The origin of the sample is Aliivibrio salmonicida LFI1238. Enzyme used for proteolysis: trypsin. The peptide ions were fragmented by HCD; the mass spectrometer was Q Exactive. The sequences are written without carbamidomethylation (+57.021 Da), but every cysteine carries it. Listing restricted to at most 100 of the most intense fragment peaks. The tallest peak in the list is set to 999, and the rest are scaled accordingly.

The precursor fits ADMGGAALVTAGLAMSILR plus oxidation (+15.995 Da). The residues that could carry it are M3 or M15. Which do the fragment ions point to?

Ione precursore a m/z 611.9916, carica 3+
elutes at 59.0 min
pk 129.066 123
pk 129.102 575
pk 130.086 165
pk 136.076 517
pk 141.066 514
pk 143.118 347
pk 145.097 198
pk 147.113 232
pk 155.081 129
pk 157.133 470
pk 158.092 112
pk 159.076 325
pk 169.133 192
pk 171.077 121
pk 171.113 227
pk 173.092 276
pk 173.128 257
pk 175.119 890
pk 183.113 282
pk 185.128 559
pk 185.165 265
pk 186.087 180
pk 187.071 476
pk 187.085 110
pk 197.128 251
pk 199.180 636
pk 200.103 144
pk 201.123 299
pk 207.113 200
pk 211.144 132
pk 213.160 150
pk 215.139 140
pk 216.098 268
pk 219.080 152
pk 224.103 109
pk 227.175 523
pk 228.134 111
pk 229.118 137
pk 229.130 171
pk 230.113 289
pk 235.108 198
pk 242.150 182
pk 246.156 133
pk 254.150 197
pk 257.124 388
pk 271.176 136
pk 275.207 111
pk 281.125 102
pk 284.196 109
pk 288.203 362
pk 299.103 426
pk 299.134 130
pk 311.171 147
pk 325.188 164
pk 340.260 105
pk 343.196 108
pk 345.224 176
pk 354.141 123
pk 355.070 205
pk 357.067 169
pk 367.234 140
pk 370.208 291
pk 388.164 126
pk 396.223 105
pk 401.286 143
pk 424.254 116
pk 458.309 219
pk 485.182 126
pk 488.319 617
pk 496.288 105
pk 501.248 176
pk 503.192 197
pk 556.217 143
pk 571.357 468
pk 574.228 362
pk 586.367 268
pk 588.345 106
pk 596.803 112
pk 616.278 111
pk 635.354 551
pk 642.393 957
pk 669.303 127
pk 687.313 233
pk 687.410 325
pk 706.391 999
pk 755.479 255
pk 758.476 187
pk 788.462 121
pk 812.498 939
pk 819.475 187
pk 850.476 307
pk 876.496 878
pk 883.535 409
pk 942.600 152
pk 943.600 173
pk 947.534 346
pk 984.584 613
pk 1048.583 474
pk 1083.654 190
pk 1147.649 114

The modification is located at M15, i.e. ADMGGAALVTAGLAM[Oxidation]SILR. Placement on M15 fits y5 at 635.354, y6 at 706.391 and y8 at 876.496; placement on M3 does not.

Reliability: 99%
Fragment assignments: 175.119 = y1 +R, 288.203 = y2 +L, 401.286 = y3 +I, 488.319 = y4 +S, 635.354 = y5 +M[Oxidation], 706.391 = y6 +A, 819.475 = y7 +L, 876.496 = y8 +G, 947.534 = y9 +A, 1048.583 = y10 +T, 1147.649 = y11 +V, 187.071 = b2 +AD, 503.192 = b6, 574.228 = b7 +A, 687.313 = b8 +L, 158.092 = y1-NH3, 271.176 = y2-NH3, 571.357 = y5-CH4SO, 642.393 = y6-CH4SO, 755.479 = y7-CH4SO, 812.498 = y8-CH4SO, 883.535 = y9-CH4SO, 984.584 = y10-CH4SO, 1083.654 = y11-CH4SO, 485.182 = b6-H2O, 556.217 = b7-H2O, 669.303 = b8-H2O, 159.076 = a2, 186.087 = int(GGA), 200.103 = int(GAA), 230.113 = int(TAG), 242.150 = int(AGL), 257.124 = int(GGAA), 284.196 = int(ALV), 343.196 = int(TAGL)